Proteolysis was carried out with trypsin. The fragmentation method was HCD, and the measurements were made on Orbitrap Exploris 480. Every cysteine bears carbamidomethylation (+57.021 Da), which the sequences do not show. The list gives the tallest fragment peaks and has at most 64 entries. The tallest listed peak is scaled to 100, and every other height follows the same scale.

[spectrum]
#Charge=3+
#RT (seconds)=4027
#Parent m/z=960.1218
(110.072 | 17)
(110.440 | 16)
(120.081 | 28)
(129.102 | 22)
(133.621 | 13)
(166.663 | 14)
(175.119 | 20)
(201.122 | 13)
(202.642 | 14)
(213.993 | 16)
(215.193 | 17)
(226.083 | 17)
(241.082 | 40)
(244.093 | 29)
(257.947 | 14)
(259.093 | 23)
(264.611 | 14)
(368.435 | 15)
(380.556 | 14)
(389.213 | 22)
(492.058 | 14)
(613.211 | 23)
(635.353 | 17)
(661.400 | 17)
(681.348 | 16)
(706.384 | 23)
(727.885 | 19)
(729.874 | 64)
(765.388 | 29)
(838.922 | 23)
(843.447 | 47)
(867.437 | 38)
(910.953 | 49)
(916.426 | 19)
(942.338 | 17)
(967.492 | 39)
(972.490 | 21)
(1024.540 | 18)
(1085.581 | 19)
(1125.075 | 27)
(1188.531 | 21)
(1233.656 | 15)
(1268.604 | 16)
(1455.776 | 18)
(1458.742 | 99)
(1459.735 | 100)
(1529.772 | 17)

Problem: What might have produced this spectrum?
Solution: EEENEGGSILSGFAPEFLEHAFVVDR
Assignment confidence: 99%

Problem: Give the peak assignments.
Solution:
  110.072 imm H
  120.081 imm F
  175.119 y1
  201.122 int(SI)
  226.083 int(EN-H2O)
  241.082 b2-H2O
  244.093 int(EN)
  259.093 b2
  389.213 y3
  613.211 b5-H2O
  635.353 y5
  681.348 y11++
  706.384 y6
  729.874 y12++
  765.388 y13++
  838.922 y14++
  843.447 y7
  867.437 y15++
  910.953 y16++
  967.492 y17++
  972.490 y8
  1085.581 y9
  1458.742 y12
  1459.735 y12 iso1
  1529.772 y13

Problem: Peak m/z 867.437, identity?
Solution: m/z 867.437 is identified as y15++, representing the last 15 residues (GFAPEFLEHAFVVDR), charge 2+.

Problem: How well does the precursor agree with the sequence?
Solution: The expected m/z is 960.1225, making the error -0.7 ppm.

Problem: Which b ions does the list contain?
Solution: b2.

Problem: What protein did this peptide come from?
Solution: Glycinin G3 (GY3, P11828, Glycine max), residues 211 to 236.